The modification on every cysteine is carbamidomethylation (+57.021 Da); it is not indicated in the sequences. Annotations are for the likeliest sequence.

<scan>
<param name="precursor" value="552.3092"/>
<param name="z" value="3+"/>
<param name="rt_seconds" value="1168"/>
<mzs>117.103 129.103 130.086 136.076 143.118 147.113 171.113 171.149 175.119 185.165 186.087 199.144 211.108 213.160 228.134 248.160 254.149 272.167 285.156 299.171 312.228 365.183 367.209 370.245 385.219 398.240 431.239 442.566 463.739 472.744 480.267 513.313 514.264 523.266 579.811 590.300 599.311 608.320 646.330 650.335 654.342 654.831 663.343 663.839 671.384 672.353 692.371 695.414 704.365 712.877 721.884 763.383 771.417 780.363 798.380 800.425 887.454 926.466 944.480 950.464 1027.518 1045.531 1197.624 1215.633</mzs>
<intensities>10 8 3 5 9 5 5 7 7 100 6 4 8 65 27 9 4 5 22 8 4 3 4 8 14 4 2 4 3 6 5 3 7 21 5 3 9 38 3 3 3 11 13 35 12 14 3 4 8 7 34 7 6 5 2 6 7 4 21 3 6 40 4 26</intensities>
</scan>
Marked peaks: y1-H2O 129.103; y1-NH3 130.086; internal GI-CO 143.118; y1 147.113; internal GI 171.113; internal VV-CO 171.149; a2 185.165; internal QG 186.087; internal VV 199.144; b2 213.160; internal VQ 228.134; y2 248.160; internal VQG 285.156; y5-NH3++ 299.171; b3 312.228; y3-H2O 367.209; y3 385.219; internal VQGI 398.240; y9-H2O++ 463.739; y9++ 472.744; y4 513.313; y10-H2O++ 514.264; y10++ 523.266; y11++ 579.811; y12-H2O++ 599.311; y12++ 608.320; y13-H2O++ 663.343; y13-NH3++ 663.839; y6 671.384; y13++ 672.353; y14-H2O++ 712.877; y14++ 721.884; y15++ 771.417; y7 800.425; y8 887.454; y9-H2O 926.466; y9 944.480; y10-H2O 1027.518; y10 1045.531; y12-H2O 1197.624; y12 1215.633
First choice: IVVQGITGSEGTKHTK [almost certain, 99%]
Monoisotopic mass: 1653.9050 Da
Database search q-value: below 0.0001
From protein: Succinate--CoA ligase [ADP-forming] subunit alpha (sucD, Q0RRJ9)
Neutral mass: 1653.906 Da
Order taken from the database: G11-T12

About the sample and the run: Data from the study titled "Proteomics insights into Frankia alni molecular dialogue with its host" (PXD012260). Source species: Frankia alni ACN14a. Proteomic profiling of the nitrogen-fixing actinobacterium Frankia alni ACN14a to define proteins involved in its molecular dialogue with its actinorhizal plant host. Recorded for this sample: strain: ACN14a. Protease: trypsin. Instrument for these spectra: Q Exactive.